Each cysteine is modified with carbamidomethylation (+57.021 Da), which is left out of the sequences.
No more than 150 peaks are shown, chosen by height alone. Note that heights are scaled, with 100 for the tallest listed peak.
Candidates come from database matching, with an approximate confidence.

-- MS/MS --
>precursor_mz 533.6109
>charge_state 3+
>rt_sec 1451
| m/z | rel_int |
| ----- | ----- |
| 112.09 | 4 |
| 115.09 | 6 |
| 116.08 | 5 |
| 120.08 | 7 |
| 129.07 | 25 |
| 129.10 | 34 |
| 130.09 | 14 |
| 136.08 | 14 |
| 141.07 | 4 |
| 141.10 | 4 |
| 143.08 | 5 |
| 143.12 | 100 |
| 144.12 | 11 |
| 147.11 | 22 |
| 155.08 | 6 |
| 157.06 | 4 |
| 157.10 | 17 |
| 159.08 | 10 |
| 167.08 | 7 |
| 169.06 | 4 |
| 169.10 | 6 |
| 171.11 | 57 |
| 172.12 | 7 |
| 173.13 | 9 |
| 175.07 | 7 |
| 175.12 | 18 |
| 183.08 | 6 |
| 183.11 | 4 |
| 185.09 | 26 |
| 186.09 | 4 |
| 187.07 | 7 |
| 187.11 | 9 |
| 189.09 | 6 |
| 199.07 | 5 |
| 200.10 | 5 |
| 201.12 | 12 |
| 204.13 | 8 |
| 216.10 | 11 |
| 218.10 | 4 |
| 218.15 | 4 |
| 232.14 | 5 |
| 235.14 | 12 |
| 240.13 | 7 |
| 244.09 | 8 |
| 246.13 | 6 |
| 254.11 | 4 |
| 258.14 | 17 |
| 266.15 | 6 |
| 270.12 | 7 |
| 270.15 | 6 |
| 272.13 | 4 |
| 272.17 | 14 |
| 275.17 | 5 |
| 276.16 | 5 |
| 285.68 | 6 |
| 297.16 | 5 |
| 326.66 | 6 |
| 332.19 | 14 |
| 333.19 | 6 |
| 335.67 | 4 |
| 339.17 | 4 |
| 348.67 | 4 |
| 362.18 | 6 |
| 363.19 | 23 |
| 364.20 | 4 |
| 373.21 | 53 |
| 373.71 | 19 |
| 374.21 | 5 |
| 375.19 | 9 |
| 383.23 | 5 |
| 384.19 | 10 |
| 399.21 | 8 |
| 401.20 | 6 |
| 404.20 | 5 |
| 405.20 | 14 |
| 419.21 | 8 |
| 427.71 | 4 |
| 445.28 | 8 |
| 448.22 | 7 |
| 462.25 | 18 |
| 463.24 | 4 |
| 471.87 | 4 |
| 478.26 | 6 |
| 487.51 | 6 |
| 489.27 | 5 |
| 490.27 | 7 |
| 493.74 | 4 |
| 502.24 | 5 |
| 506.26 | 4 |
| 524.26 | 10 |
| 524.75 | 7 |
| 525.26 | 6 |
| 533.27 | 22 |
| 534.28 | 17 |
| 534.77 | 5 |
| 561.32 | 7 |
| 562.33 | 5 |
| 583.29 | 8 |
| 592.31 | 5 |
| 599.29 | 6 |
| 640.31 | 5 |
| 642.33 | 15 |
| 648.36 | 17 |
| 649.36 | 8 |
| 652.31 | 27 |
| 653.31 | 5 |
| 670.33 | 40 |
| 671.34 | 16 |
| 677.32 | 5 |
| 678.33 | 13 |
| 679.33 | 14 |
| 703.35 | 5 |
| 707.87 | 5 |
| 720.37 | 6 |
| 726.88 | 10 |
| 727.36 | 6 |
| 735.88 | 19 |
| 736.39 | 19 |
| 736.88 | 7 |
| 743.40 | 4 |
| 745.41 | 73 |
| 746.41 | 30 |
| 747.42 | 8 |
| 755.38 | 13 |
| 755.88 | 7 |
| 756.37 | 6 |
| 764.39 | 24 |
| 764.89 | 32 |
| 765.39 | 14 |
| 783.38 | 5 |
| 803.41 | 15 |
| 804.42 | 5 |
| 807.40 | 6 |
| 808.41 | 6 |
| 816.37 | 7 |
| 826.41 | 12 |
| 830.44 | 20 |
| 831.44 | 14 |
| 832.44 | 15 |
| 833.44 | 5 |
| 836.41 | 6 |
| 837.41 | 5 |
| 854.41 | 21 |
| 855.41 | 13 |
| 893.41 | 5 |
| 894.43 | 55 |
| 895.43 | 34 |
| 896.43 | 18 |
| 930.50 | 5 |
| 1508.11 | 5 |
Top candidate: AGGGRPSSPSPSVVSEK (99%)
Chemical formula: C66H111N21O25; Calculated monoisotopic mass: 1597.8060 Da; Precursor mass error: +3.0 ppm; Matched intensity: 43%; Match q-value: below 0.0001; Protein: Calcium-dependent secretion activator 1 (Cadps, Q80TJ1); Residues: 82-98; Observed mass: 1597.811 Da
Annotation: 147.11 is y1+, 276.16 is y2+, 363.19 is y3+, 462.25 is y4+, 561.32 is y5+, 648.36 is y6+, 745.41 is y7+, 373.21 is y7++, 832.44 is y8+, 735.88 is y15++, 764.39 is y16++, 129.07 is b2+, 186.09 is b3+, 399.21 is b5+, 583.29 is b7+, 670.33 is b8+, 335.67 is b8++, 384.19 is b9++, 854.41 is b10+, 427.71 is b10++, 129.10 is y1-H2O+, 130.09 is y1-NH3+, 258.14 is y2-H2O+, 726.88 is y15-H2O++, 727.36 is y15-NH3++, 755.38 is y16-H2O++, 652.31 is b8-H2O+, 326.66 is b8-H2O++, 375.19 is b9-H2O++, 642.33 is a8+, 826.41 is a10+, 254.11 is internal PSS-H2O, 272.13 is internal PSS, 383.23 is internal PSVV, 112.09 is immonium R-NH3, 373.71 is y7++ isotope, 374.21 is y7++ 2nd isotope, 562.33 is y5+ isotope, 649.36 is y6+ isotope, 671.34 is b8+ isotope, 736.39 is y15++ isotope, 746.41 is y7+ isotope, 747.42 is y7+ 2nd isotope, 755.88 is y16-H2O++ isotope, 764.89 is y16++ isotope, 765.39 is y16++ 2nd isotope, 833.44 is y8+ isotope, 855.41 is b10+ isotope

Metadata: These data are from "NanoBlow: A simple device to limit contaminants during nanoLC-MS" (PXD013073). Organism of origin: Mus musculus. Experimental condition: material: brain tryptic digest; dose: 100 ng peptide injected. Peptides were generated by digestion with trypsin. Acquired on Q Exactive with HCD.